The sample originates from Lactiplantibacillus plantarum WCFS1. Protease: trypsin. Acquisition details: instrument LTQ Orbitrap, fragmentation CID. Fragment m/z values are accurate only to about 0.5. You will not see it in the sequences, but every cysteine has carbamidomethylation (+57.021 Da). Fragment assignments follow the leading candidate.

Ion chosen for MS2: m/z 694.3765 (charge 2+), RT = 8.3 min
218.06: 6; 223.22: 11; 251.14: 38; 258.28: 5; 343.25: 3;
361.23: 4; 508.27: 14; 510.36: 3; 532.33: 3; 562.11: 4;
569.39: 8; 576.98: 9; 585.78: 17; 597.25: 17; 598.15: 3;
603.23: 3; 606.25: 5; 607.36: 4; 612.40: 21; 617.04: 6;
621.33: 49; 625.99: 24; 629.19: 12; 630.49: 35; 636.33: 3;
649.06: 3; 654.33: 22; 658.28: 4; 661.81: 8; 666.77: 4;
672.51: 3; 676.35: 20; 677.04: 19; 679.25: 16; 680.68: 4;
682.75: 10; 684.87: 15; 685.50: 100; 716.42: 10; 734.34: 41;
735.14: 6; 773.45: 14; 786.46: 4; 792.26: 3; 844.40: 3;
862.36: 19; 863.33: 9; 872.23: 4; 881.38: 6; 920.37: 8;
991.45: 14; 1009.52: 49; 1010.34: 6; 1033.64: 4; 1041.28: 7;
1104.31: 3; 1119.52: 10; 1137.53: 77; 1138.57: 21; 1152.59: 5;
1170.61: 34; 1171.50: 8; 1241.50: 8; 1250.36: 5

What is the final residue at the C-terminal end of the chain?
Lysine, symbol K.

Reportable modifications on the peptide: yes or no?
None.

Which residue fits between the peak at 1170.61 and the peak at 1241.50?
It works out to 70.89, which fits alanine (A) (residue mass 71.04).

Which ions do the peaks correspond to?
218.06 -> y2 | 510.36 -> y4 | 597.25 -> y5 | 734.34 -> y6 | 862.36 -> y7 | 1009.52 -> y8 | 1137.53 -> y9 | 569.39 -> y9^2 | 625.99 -> y10^2 | 251.14 -> b2 | 654.33 -> b5 | 1170.61 -> b9 | 585.78 -> b9^2 | 1241.50 -> b10 | 621.33 -> b10^2 | 844.40 -> y7-H2O | 991.45 -> y8-H2O | 1119.52 -> y9-H2O | 361.23 -> b3-H2O | 508.27 -> b4-H2O | 636.33 -> b5-H2O | 773.45 -> b6-H2O | 1152.59 -> b9-H2O | 223.22 -> a2 | 685.50 -> prec-H2O^2 | 598.15 -> y5 13C | 863.33 -> y7 13C | 1010.34 -> y8 13C | 1138.57 -> y9 13C | 1171.50 -> b9 13C

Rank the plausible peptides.
HLKFKHSYEAK (almost certain)